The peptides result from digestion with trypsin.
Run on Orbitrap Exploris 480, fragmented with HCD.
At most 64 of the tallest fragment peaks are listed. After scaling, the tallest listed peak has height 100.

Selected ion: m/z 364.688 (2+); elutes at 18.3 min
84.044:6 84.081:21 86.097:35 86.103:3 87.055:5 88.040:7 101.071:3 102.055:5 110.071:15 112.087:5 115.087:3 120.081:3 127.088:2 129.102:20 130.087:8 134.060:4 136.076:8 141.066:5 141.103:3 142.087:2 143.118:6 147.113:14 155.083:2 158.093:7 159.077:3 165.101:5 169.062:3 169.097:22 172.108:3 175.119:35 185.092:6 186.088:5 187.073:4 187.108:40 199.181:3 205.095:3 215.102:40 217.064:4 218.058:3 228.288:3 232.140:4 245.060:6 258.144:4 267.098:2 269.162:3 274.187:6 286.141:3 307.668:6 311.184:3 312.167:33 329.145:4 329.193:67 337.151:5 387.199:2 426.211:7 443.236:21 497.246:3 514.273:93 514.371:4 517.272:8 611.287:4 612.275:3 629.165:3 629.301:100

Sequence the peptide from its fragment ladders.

Precursor: m/z 364.688; charge: 2+; neutral mass: 727.361 Da.

Take water plus a proton (19.018) as the start and read the y series from the C-terminus:
y1 175.119: +156.101 = R
y2 232.140: +57.021 = G
y3 329.193: +97.053 = P
y4 443.236: +114.043 = N
y5 514.273: +71.037 = A
y6 629.301: +115.028 = D
The last y ion falls 99.07 short of MH+, which corresponds to V

The b-ion series, read from the N-terminus, with a start of 1.007 (one proton):
b2 215.102: +214.095 = a gap that could be D + V
b3 286.141: +71.039 = A

So the match is VDANPGR, and its mass works out to 727.361 Da.

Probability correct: 99%
Fragment ions:
imm(N): 87.055
imm(D): 88.040
imm(R-NH3): 112.087
internal PG-CO: 127.088
internal PG: 155.083
y1-NH3: 158.093
internal DA-CO: 159.077
y1: 175.119
internal AN: 186.088
internal DA: 187.073
a2: 187.108
b2: 215.102
y2: 232.140
a3: 258.144
b3: 286.141
y3-H2O: 311.184
y3-NH3: 312.167
y3: 329.193
y4-NH3: 426.211
y4: 443.236
y5-NH3: 497.246
y5: 514.273
y6-H2O: 611.287
y6-NH3: 612.275
y6: 629.301